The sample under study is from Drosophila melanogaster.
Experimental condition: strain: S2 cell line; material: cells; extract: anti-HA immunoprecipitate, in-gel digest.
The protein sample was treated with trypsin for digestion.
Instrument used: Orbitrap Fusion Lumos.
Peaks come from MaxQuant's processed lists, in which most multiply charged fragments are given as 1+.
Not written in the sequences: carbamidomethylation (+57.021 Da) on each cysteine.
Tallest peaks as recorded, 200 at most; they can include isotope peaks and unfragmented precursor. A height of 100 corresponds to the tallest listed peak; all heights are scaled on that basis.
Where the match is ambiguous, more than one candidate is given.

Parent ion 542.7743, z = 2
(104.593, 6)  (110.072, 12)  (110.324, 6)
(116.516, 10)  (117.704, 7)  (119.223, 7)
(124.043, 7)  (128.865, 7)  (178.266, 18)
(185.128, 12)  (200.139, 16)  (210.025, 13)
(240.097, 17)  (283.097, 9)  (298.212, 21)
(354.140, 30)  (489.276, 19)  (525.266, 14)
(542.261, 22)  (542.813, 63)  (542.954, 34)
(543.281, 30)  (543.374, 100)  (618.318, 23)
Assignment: [Gln->pyro-Glu]-QQNLEDARK [95%]
Formula: C44H73N15O17; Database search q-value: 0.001; Organism: Drosophila melanogaster; Stretches of unproven order: Q1-Q2, D6-K9
Annotation:
489.276,y4
618.318,y5
240.097,b2
354.140,b3